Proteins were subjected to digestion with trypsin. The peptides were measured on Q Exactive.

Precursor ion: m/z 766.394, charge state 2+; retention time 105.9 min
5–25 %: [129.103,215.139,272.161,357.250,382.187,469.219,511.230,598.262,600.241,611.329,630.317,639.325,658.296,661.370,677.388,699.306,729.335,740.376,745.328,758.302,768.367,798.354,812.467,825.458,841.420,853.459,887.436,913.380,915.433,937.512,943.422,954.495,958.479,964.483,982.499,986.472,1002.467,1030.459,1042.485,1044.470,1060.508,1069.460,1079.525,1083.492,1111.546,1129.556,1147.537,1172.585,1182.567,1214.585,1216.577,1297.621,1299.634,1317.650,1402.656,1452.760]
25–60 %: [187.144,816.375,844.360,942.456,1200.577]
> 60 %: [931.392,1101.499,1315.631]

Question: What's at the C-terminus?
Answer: It is valine (V).

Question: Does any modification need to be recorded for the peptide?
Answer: No, none.

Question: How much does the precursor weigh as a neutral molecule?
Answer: Subtract 1.00728 from the m/z and multiply the result by 2: 1530.773 Da.

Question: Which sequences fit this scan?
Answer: TLGISPFHEFADVV (prob. 99%)

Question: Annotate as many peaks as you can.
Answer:
| m/z | ion |
|---|---|
| 1315.631 | b12 |
| 187.144 | a2 |
| 272.161 | b3 |
| 982.499 | b9 |
| 1147.537 | y10 |
| 1129.556 | b10 |
| 215.139 | b2 |
| 1060.508 | y9 |
| 511.230 | PFHE internal |
| 729.335 | PFHEFA internal |
| 1317.650 | y12 |
| 658.296 | PFHEF internal |
| 1297.621 | b12-H2O |
| 853.459 | b8 |
| 469.219 | SPFH internal |
| 825.458 | a8 |
| 382.187 | PFH internal |
| 1042.485 | y9-H2O |
| 1299.634 | y12-H2O |
| 964.483 | b9-H2O |
| 1111.546 | b10-H2O |

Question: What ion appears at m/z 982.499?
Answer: The signal at m/z 982.499 is annotated b9: the first 9 residues (TLGISPFHE), charge 1+.

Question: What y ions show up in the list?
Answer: y9, y10 and y12.

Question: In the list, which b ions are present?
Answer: b2, b3, b8, b9, b10 and b12.